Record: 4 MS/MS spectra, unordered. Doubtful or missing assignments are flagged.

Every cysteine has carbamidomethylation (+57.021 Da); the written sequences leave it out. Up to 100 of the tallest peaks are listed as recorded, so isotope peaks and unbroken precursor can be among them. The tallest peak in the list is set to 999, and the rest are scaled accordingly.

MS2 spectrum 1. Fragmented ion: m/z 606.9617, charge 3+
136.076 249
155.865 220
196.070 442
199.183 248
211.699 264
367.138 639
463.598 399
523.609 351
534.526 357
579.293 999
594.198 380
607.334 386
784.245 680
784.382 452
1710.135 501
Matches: {"HNDVIPTM(+15.99)AQGVTEYK": 0.60}
Neutral mass: 1817.863 Da
Annotated peaks: y14^2 784.382, b3 367.138, b5 579.293, imm. Y 136.076

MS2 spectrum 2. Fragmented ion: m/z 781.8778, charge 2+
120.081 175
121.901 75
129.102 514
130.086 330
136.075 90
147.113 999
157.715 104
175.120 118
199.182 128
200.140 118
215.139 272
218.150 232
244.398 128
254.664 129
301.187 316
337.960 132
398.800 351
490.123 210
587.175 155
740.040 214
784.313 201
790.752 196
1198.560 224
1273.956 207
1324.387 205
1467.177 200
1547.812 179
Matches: no confident match
Neutral mass: 1561.741 Da

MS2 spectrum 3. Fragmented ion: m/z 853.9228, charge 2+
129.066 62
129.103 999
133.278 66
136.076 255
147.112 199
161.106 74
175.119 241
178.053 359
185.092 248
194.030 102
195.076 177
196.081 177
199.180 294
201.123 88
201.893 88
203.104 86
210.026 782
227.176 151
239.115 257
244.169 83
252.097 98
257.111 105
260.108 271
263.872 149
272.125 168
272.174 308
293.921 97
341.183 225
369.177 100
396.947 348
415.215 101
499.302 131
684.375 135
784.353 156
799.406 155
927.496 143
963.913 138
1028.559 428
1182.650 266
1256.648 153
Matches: no reliable match
Neutral mass: 1705.831 Da

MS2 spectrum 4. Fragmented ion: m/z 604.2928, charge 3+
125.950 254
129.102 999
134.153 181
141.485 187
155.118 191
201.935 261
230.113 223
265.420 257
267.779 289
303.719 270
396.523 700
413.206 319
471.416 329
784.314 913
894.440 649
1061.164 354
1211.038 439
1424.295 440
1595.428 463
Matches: {"KTDSQHKIM(+15.99)DDFTTK": 0.45}
Neutral mass: 1809.857 Da
Annotated peaks: b7^2 413.206, y1-H2O 129.102

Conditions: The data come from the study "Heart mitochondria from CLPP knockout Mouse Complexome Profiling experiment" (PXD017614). Origin (species): Mus musculus. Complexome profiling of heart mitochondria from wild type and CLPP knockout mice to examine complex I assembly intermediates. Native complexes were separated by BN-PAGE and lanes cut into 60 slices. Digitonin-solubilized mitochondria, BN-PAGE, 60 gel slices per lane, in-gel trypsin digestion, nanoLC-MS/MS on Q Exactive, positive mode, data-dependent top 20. Peptides were produced with trypsin as the protease. The experiment used Q Exactive as its mass spectrometer. Note that fragments of known charge are reported as if singly charged.